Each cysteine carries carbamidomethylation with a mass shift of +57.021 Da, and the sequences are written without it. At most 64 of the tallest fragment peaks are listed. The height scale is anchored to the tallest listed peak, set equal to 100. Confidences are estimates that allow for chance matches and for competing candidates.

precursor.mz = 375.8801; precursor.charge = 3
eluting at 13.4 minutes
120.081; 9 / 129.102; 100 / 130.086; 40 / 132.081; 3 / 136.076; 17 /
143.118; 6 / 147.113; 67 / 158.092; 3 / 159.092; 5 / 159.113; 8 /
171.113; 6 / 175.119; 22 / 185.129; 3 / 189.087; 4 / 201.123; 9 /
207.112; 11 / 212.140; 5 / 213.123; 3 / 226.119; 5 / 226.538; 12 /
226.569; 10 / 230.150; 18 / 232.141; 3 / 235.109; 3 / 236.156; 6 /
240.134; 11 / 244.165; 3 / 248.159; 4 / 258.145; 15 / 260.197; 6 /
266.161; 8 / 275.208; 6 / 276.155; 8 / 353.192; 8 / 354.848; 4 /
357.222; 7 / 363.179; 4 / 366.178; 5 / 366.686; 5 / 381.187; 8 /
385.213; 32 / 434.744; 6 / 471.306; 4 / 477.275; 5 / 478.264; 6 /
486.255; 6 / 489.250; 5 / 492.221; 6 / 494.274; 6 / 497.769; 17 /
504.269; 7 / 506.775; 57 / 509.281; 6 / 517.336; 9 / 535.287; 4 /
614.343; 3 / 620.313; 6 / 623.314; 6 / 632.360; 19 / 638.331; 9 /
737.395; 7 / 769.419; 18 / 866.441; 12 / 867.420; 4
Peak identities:
mz,ion
129.102,y1-H2O
147.113,y1
506.775,y9 2+
130.086,y1-NH3
385.213,y6 2+
632.360,y5
769.419,y6
230.150,a3
497.769,y9-H2O 2+
258.145,b3
240.134,b3-H2O
381.187,internal-GSVH
276.155,y2
266.161,internal-HK
504.269,y4
434.744,y7 2+
486.255,y4-H2O
143.118,a2
494.274,b5
171.113,b2
478.264,y8 2+
Possible sequences:
  LGSVHKEVEK (99%)
Elemental formula: C49H84N14O16; Theoretical neutral mass: 1124.6190 Da; Precursor mass error: -0.4 ppm; Backbone bonds with an ion: 8 of 9; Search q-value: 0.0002; Protein: Transporter gate domain protein (Ferpe_0602, H9UB39); Location: 188-197; Organism: Fervidobacterium pennivorans; Precursor neutral mass: 1124.618 Da; Residues the ladder does not order: E7-V8

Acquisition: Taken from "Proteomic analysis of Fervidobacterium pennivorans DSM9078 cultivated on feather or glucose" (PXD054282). The sample derives from Fervidobacterium pennivorans DSM 9078. Experimental condition: strain: DSM 9078; genome: CP003260. The proteins had been digested by trypsin. What were the spectra measured on? Orbitrap Exploris 480.